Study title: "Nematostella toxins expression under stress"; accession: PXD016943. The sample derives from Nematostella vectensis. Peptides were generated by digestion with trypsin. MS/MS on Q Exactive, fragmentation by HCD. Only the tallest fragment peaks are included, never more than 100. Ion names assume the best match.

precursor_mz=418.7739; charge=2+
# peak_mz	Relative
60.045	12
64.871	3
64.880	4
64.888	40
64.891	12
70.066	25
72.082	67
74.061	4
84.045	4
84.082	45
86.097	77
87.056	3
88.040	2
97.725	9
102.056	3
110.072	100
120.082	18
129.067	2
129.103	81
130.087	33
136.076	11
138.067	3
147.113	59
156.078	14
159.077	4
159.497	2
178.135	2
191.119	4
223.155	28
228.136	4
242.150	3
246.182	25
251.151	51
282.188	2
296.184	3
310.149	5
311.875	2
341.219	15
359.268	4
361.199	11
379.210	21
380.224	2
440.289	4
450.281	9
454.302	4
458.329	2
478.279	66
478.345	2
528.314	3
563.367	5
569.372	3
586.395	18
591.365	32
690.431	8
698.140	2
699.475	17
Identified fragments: 147.113: y1 +K; 246.182: y2 +V; 359.268: y3 +I; 458.329: y4 +V; 586.395: y5 +Q; 699.475: y6 +L; 251.151: b2 +HL; 379.210: b3 +Q; 478.279: b4 +V; 591.365: b5 +I; 296.184: b5(2+); 690.431: b6 +V; 129.103: y1-18; 130.087: y1-17; 569.372: y5-17; 361.199: b3-18; 223.155: a2; 450.281: a4; 563.367: a5; 228.136: QV internal; 242.150: LQ internal; 341.219: LQV internal; 440.289: QVIV internal; 454.302: LQVI internal; 72.082: imm(V); 84.045: imm(Q-17); 84.082: imm(K-17); 86.097: imm(L/I); 110.072: imm(H)
Possible identities:
* HLQVIVK (99%)
Mods: none
Chemical formula: C39H69N11O9
Calculated monoisotopic mass: 835.5280 Da
Intensity explained: 80%
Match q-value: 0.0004
Source protein: Vitellogenin (NEMVEDRAFT_v1g205229, A7S177)
Residues: 1371-1377
Cleavage: one end was not made by the enzyme